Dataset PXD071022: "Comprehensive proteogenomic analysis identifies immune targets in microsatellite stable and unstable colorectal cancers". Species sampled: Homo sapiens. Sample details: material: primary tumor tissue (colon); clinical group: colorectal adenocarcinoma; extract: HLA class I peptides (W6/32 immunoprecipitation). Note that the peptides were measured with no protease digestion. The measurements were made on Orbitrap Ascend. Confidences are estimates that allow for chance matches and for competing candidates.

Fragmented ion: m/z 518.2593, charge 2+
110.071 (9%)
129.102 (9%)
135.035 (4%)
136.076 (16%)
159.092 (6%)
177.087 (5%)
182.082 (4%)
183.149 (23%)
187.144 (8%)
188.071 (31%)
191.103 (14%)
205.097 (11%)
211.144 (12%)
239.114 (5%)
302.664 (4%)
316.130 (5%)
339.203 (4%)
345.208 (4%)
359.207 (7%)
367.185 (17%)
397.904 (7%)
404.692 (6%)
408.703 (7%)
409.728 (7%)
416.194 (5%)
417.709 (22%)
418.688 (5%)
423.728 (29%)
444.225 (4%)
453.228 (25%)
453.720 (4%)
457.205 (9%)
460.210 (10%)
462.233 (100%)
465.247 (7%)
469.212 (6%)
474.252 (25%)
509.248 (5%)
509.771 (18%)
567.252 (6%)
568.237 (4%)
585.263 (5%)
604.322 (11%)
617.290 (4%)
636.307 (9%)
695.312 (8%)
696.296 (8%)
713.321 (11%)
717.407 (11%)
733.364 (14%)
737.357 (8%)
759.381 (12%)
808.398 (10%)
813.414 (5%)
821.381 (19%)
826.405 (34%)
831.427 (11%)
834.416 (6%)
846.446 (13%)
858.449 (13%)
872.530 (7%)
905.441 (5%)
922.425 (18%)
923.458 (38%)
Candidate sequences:
- ITKSQGSEW (confidence 0.90)
Formula: C45H70N12O16
Backbone bonds with an ion: 3 of 8
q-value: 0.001
Protein: 3'-5' exoribonuclease HELZ2 (HELZ2, Q9BYK8)
Position in protein: 2795-2803
Protein's organism: Homo sapiens
Precursor neutral mass: 1034.504 Da
Fragment matches:
immonium W	159.092
a2+	187.144
y1+	205.097
y2-H2O+	316.130
precursor-H2O++	509.248
b8-H2O+	813.414
y7+	821.381
b8+	831.427
y8+	922.425
Likely also present: LPLQQHETA (2+, m/z 518.77): y2+ 191.103, b2+ 211.144, y4+ 457.205, y5+ 585.263, y6+ 713.321, b6+ 717.407, y7+ 826.405, b7+ 846.446, y8+ 923.458